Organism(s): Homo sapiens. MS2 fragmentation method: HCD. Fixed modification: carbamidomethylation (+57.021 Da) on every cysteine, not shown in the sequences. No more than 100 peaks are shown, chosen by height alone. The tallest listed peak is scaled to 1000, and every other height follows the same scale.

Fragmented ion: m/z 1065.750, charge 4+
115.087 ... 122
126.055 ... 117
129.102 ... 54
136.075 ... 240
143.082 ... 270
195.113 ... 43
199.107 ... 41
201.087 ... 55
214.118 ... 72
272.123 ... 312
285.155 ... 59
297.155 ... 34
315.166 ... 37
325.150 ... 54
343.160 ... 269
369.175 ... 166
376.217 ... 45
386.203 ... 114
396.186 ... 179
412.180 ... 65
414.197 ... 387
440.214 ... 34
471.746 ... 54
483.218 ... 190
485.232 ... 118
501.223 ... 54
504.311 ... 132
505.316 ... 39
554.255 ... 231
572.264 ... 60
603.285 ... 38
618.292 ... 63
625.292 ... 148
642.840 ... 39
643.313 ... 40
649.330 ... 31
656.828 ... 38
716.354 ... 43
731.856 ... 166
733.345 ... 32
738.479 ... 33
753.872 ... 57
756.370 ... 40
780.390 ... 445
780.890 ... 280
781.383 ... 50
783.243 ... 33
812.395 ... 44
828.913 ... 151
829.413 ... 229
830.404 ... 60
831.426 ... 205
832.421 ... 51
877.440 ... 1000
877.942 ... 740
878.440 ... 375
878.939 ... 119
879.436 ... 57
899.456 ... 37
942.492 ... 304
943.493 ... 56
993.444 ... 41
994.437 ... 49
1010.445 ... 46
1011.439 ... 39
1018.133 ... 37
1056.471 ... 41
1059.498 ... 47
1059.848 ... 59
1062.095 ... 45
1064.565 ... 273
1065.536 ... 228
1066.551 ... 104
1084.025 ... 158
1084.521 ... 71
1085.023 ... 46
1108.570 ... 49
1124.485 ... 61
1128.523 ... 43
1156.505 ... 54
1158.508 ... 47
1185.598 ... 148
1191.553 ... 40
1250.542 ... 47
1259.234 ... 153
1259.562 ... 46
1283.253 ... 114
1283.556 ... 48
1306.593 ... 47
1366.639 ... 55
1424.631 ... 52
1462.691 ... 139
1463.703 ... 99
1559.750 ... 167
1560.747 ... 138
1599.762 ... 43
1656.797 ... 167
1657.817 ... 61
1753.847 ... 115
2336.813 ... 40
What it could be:
1. AAEAAASAYYNPGNPHNVYMPTSQPPPPPYYPPEDKKTQ at M+1 (prob. 85%)
Elemental formula: C193H276N48O60S; Organism: Homo sapiens; Residues whose order the peaks leave open: Y9-N11, P12-M20, P21-Q24, P28-Y31, P32-D35, K37-Q39
Annotated peaks: 877.440: y15 2+; 877.942: y15 2+ M+1; 780.390: y13 2+; 414.197: b5; 878.440: y15 2+ M+2; 272.123: b3; 942.492: y8; 780.890: y13 2+ M+1; 143.082: b2; 343.160: b4; 136.075: immonium Y; 554.255: b7-H2O; 829.413: y14 2+ M+1; 396.186: b5-H2O; 1559.750: y13; 1656.797: y14; 731.856: y12 2+; 1084.025: y19 2+; 828.913: y14 2+; 625.292: b8-H2O; 1462.691: y12; 1560.747: y13 M+1; 504.311: y4; 115.087: a2; 878.939: y15 2+ M+3; 485.232: b6; 1753.847: y15; 386.203: a5; 1463.703: y12 M+1; 214.118: internal NV; 1084.521: y19 2+ M+1; 618.292: internal PPPYY; 572.264: b7; 943.493: y8 M+1; 201.087: internal AE; 325.150: b4-H2O; 471.746: y8 2+; 1059.498: y28 3+; 1085.023: y19 2+ M+2; 376.217: y3; 195.113: internal PP; 199.107: internal PT; 643.313: b8; 505.316: y4 M+1; 315.166: a4; 649.330: internal PPPPPY